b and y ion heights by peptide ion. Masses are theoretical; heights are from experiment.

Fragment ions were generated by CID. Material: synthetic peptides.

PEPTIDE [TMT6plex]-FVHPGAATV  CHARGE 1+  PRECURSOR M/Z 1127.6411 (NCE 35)
377.239 [15] "b1"
476.307 [29] "b2"
515.282 [18] "y6"
613.366 [100] "b3"
652.341 [12] "y7"
710.419 [2] "b4"
751.410 [6] "y8"
767.440 [8] "b5"
838.477 [28] "b6"
909.514 [34] "b7"
1010.562 [11] "b8"

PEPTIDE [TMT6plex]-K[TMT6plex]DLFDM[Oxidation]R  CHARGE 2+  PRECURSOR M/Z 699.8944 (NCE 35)
322.154 [34] "y2"
539.321 [2] "b5++"
587.428 [6] "b1"
612.839 [1] "b6++"
702.455 [9] "b2"
812.361 [2] "y6"
1077.635 [100] "b5"
1224.670 [2] "b6"

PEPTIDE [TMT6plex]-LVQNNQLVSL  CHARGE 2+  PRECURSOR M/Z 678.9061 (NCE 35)
318.202 [1] "y3"
442.323 [1] "b2"
570.381 [100] "b3"
926.526 [3] "b6"
1039.610 [5] "b7"
1138.678 [3] "b8"

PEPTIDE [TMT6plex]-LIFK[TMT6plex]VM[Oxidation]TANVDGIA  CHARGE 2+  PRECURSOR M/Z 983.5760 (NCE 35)
343.254 [3] "b1"
456.338 [4] "b2"
474.256 [2] "y5"
588.299 [4] "y6"
603.407 [6] "b3"
654.412 [4] "b7++"
659.336 [1] "y7"
689.930 [11] "b8++"
746.952 [29] "b9++"
755.910 [1] "y12++"
760.384 [2] "y8"
796.486 [50] "b10++"
812.453 [3] "y13++"
853.999 [100] "b11++"
882.510 [35] "b12++"
907.419 [23] "y9"
939.052 [46] "b13++"
960.665 [13] "b4"
1059.733 [9] "b5"
1206.768 [4] "b6"
1307.816 [3] "b7"
1363.745 [2] "y11"
1378.853 [6] "b8"
1492.896 [3] "b9"
1510.814 [3] "y12"
1591.965 [2] "b10"
1623.898 [2] "y13"

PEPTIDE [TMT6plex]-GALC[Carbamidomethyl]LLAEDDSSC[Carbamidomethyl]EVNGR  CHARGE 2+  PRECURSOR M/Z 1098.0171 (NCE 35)
346.183 [1] "y3"
358.229 [9] "b2"
445.252 [7] "y4"
471.313 [15] "b3"
574.294 [2] "y5"
631.344 [32] "b4"
734.325 [6] "y6"
744.428 [44] "b5"
821.357 [7] "y7"
857.512 [53] "b6"
908.389 [100] "y8"
928.549 [32] "b7"
954.925 [2] "y17++"
1023.416 [65] "y9"
1057.591 [30] "b8"
1138.443 [26] "y10"
1172.618 [49] "b9"
1267.486 [22] "y11"
1287.645 [66] "b10"
1338.523 [44] "y12"
1374.677 [6] "b11"
1451.607 [26] "y13"
1461.709 [4] "b12"
1564.691 [12] "y14"
1621.740 [2] "b13"
1724.721 [12] "y15"
1750.782 [7] "b14"
1837.806 [5] "y16"
1849.851 [5] "b15"
1908.843 [3] "y17"
1963.894 [2] "b16"

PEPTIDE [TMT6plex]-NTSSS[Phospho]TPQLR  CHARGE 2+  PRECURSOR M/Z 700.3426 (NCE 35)
288.203 [3] "y2"
344.213 [9] "b1"
416.262 [4] "y3"
445.261 [9] "b2"
478.216 [2] "y8++"
513.314 [80] "y4"
528.740 [2] "y9++"
532.293 [9] "b3"
614.362 [100] "y5"
619.325 [10] "b4"
781.360 [3] "y6"
786.323 [2] "b5"
868.392 [3] "y7"
887.371 [1] "b6"
955.424 [3] "y8"
1056.472 [4] "y9"
1112.482 [3] "b8"
1225.566 [8] "b9"

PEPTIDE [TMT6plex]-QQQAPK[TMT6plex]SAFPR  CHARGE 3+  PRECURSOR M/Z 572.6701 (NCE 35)
175.119 [4] "y1"
272.172 [9] "y2"
358.229 [21] "b1"
419.240 [5] "y3"
467.787 [2] "y6++"
486.287 [15] "b2"
490.277 [6] "y4"
516.314 [31] "y7++"
551.832 [27] "y8++"
577.309 [5] "y5"
613.867 [19] "b7++"
614.346 [36] "b3"
615.861 [14] "y9++"
649.385 [66] "b8++"
679.891 [45] "y10++"
685.383 [26] "b4"
722.919 [100] "b9++"
771.446 [29] "b10++"
782.436 [59] "b5"
934.567 [1] "y6"
1031.620 [13] "y7"
1102.657 [4] "y8"